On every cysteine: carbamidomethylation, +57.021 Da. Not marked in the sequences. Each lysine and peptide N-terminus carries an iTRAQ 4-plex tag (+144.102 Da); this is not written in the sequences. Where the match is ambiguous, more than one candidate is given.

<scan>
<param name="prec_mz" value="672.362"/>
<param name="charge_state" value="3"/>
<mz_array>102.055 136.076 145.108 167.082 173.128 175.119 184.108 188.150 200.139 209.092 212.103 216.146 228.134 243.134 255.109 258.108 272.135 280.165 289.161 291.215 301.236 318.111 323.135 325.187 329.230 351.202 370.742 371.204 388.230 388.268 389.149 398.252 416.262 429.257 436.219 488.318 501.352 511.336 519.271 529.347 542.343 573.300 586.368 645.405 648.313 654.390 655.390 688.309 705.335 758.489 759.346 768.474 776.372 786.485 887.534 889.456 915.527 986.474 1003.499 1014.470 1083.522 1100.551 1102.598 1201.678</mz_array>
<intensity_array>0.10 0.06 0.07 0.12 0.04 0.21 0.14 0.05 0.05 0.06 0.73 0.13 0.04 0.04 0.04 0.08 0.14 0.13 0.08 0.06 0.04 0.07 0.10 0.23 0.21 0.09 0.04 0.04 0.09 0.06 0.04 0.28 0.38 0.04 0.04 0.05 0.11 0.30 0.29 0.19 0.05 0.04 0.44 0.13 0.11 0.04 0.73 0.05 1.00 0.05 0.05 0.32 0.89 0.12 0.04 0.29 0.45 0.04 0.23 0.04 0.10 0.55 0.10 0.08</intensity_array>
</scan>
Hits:
* ALSLGSLEPNLAGEMVNR, 0.99
Modifications: only the fixed ones
Chemical formula: C83[13C]3H147N24[15N]O28S
Share of listed intensity explained: 88%
Cleavages seen: 16 of 17
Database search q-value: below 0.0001
Protein match: Adhesion G-protein coupled receptor G2 (Adgrg2, Q8CJ12)
Location: 379-396
Taxon: Mus musculus
Interpreted peaks:
| m/z | ion |
|---|---|
| 175.119 | y1 |
| 289.161 | y2 |
| 388.230 | y3 |
| 519.271 | y4 |
| 648.313 | y5 |
| 705.335 | y6 |
| 776.372 | y7 |
| 889.456 | y8 |
| 1003.499 | y9 |
| 1100.551 | y10 |
| 216.146 | b1 |
| 329.230 | b2 |
| 416.262 | b3 |
| 529.347 | b4 |
| 586.368 | b5 |
| 786.485 | b7 |
| 915.527 | b8 |
| 272.135 | y2-NH3 |
| 371.204 | y3-NH3 |
| 688.309 | y6-NH3 |
| 759.346 | y7-NH3 |
| 986.474 | y9-NH3 |
| 1083.522 | y10-NH3 |
| 398.252 | b3-H2O |
| 511.336 | b4-H2O |
| 655.390 | b6-H2O |
| 768.474 | b7-H2O |
| 188.150 | a1 |
| 301.236 | a2 |
| 388.268 | a3 |
| 501.352 | a4 |
| 758.489 | a7 |
| 887.534 | a8 |
| 184.108 | int. PN-CO |
| 200.139 | int. NL-CO |
| 212.103 | int. PN |
| 228.134 | int. NL |
| 243.134 | int. LE |
| 258.108 | int. AGE |
| 318.111 | int. GEM |
| 325.187 | int. PNL |
| 389.149 | int. AGEM |
| 102.055 | imm E |
| 145.108 | tag ion |

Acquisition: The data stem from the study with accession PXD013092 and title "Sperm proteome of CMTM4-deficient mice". The material is from Mus musculus. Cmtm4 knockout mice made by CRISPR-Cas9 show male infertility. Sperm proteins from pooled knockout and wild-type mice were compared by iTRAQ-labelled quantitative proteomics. Pooled sperm proteins reduced with DTT, alkylated with iodoacetamide, trypsin digested overnight, iTRAQ labelled; analysed on a Q Exactive. Conditions of this sample: material: sperm; itraq mix: Cmtm4 knockout and wild type. Proteins were proteolysed with trypsin. What were the spectra measured on? Q Exactive.